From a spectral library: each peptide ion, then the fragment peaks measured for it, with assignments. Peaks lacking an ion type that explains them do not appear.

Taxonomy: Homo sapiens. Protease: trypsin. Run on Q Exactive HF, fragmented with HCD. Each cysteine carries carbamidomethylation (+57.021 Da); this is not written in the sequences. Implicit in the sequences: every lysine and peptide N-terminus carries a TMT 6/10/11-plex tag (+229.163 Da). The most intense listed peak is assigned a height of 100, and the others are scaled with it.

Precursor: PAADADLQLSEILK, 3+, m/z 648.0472
187.071; 4 "internal AD"
201.123; 7 "internal LS"
217.082; 6 "internal SE"
230.170; 33 "cleaved tag"
242.150; 5 "internal LQ"
376.276; 56 "y1"
398.260; 7 "b2"
469.297; 8 "b3"
489.360; 41 "y2"
584.324; 26 "b4"
602.444; 13 "y3"
655.361; 11 "b5"
731.487; 7 "y4"
770.388; 100 "b6"
818.518; 11 "y5"
883.472; 17 "b7"
931.602; 3 "y6"
1011.532; 13 "b8"
How sure: 0.99